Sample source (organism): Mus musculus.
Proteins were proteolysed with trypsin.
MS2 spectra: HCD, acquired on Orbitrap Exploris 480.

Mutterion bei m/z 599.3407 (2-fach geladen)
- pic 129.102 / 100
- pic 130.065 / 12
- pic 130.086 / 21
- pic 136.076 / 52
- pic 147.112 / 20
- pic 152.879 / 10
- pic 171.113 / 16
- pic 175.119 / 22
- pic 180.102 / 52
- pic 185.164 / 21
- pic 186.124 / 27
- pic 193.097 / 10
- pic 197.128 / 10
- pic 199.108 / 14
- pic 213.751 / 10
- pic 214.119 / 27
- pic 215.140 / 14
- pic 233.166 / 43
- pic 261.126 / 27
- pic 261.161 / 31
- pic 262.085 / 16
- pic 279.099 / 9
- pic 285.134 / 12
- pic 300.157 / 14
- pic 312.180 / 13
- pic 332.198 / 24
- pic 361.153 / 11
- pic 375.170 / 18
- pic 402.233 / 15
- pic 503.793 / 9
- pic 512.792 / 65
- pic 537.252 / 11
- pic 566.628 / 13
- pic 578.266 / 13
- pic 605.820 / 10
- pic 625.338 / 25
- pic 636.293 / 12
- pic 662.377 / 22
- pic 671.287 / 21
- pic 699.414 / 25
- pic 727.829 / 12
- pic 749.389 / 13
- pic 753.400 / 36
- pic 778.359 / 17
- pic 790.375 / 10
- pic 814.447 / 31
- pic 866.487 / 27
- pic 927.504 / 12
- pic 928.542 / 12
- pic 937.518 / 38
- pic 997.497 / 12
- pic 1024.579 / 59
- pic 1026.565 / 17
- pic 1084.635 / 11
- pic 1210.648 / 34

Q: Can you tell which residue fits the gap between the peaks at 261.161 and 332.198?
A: The gap amounts to 71.037; the matching residue is alanine (A) at residue mass 71.037.

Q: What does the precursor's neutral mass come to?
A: (m/z − 1.00728) × 2 = 1196.667 Da.

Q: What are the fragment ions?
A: 233.166 -> a_2+, 937.518 -> y_8+, 753.400 -> y_6+, 261.161 -> b_2+, 866.487 -> y_7+, 625.338 -> y_5+, 332.198 -> b_3+, 175.119 -> y_1+, 312.180 -> y_2+

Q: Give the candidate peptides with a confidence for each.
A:
1) LFALQAEIHR: 0.99
Probable co-eluting peptide: IM[+15.9949]NVIGEPIDERGPIK/3 at m/z 599.66, with 147.112 -> y_1+, 261.126 -> b_2+, 375.170 -> b_3+, 699.414 -> y_6+, 814.447 -> y_7+, 1024.579 -> y_9+, 1210.648 -> y_11+